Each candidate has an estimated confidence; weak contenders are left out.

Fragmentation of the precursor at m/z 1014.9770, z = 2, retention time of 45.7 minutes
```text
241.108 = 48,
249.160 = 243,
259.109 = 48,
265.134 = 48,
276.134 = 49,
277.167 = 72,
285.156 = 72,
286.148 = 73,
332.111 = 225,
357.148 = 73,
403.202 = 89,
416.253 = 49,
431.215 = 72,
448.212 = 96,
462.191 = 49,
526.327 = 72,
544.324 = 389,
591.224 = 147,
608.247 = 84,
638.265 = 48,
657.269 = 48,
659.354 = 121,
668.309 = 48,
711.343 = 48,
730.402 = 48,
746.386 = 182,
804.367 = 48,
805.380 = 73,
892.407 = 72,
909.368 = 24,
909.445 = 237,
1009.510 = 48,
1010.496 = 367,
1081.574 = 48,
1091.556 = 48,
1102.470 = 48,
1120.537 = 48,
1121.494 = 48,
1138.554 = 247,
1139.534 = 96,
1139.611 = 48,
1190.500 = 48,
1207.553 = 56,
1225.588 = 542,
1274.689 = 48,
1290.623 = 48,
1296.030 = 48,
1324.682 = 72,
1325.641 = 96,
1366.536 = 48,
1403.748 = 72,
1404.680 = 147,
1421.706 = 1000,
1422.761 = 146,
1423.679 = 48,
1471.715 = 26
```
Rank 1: YIGNC[Carbamidomethyl]PVSQTYSDQLQR (prob. 99%)
Modifications: carbamidomethylation on C5 | Bonds covered: 9 of 16 | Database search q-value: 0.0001 | Neutral mass: 2027.939 Da | Order not fixed by the main ion series: Y1-N4, P6-V7, Q14-R17
Fragment assignments:
* 544.324 = y4
* 659.354 = y5
* 746.386 = y6
* 909.445 = y7
* 1010.496 = y8
* 1138.554 = y9
* 1225.588 = y10
* 1421.706 = y12
* 711.343 = y12^2
* 448.212 = b4
* 608.247 = b5
* 804.367 = b7
* 286.148 = y2-17
* 892.407 = y7-17
* 1120.537 = y9-18
* 1207.553 = y10-18
* 1404.680 = y12-17
* 591.224 = b5-17
* 249.160 = a2
* 285.156 = internal IGN

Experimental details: The sample derives from Oncorhynchus mykiss. Conditions of this sample: material: posterior intestinal mucosa; treatment: mock exposure (sterile tryptic soya broth); time: 3 days post exposure; extract: FASP tryptic digest. Digestion enzyme: trypsin. These spectra were measured on TripleTOF 5600.